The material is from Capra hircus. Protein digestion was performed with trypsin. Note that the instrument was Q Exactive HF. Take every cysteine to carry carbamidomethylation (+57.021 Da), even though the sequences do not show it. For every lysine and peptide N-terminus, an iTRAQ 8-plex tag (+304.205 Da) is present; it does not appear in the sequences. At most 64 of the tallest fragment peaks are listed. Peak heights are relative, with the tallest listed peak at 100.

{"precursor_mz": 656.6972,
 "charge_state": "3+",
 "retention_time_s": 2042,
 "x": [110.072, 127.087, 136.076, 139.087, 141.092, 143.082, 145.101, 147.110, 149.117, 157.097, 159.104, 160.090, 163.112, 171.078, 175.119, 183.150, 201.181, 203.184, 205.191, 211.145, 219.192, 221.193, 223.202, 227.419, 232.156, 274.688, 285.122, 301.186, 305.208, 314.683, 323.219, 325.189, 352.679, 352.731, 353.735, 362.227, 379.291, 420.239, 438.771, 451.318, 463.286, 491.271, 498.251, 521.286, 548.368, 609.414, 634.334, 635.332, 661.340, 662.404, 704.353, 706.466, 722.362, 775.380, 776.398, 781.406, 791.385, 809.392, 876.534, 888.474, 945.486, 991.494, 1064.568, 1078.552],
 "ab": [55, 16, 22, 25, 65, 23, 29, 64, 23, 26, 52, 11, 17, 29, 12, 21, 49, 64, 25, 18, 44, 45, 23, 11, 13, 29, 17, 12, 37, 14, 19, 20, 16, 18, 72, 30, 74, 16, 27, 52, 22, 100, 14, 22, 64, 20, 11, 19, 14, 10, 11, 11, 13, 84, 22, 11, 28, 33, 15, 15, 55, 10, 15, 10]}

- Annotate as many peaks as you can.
  y1 +K 451.318
y2 +P 548.368
y2²⁺ 274.688
y3 +N 662.404
b2 +TD 521.286
b3 +N 635.332
b4 +S 722.362
b5 +S 809.392
b4-H2O 704.353
b5-H2O 791.385
b7-H2O 991.494

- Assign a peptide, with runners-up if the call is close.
  TDNSSLSSPLNPK
Estimated probability: 98%

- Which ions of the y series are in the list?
  y1, y2 and y3.

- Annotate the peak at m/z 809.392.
  m/z 809.392 represents b5, namely the first 5 residues (TDNSS), charge 1+.

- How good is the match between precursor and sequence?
  The computed m/z is 656.7001; the error is therefore -4.4 ppm.

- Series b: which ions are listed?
  b2, b3, b4 and b5.